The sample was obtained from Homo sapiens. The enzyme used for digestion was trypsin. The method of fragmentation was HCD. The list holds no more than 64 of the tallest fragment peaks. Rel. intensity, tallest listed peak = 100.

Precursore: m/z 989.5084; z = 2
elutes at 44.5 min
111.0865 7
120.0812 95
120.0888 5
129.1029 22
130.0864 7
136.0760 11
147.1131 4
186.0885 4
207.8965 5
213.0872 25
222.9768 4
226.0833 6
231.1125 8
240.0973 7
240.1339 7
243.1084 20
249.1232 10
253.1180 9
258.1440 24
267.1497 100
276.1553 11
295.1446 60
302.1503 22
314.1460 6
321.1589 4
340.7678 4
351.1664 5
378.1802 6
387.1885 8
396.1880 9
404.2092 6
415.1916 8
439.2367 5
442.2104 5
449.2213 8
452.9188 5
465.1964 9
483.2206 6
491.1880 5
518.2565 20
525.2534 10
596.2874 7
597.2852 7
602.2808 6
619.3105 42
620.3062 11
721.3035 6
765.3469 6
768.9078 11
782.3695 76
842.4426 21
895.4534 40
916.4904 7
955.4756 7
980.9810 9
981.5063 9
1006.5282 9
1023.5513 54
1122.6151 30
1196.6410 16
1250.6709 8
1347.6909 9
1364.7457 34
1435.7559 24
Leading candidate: FFFTANQVKIYTNQEK
How sure: firm
Calculated monoisotopic mass: 1976.9996 Da
Precursor mass error: +1.3 ppm
Protein: U6 snRNA phosphodiesterase 1 (USB1, Q9BQ65)
Species: Homo sapiens
Observed mass: 1977.002 Da
Fragment ions: Imm-F at 120.08, y1-H2O at 129.10, y1-NH3 at 130.09, Imm-Y at 136.08, y1 at 147.11, int AN at 186.09, int FT-H2O at 231.11, int NQ at 243.11, int FT at 249.12, y2-H2O at 258.14, a2 at 267.15, y2 at 276.16, b2 at 295.14, int ANQ at 314.15, y3-NH3 at 387.19, y3 at 404.21, int TANQ at 415.19, b3 at 442.21, y4 at 518.26, b4-H2O at 525.25, b5-H2O at 596.29, y5-NH3 at 602.28, y5 at 619.31, y6-NH3 at 765.35, y13++ at 768.91, y6 at 782.37, y14++ at 842.44, y7 at 895.45, b8 at 955.48, precursor-NH3++ at 980.98, y8-NH3 at 1006.53, y8 at 1023.55, y9 at 1122.62, b10 at 1196.64, y10 at 1250.67, y11-NH3 at 1347.69, y12 at 1435.76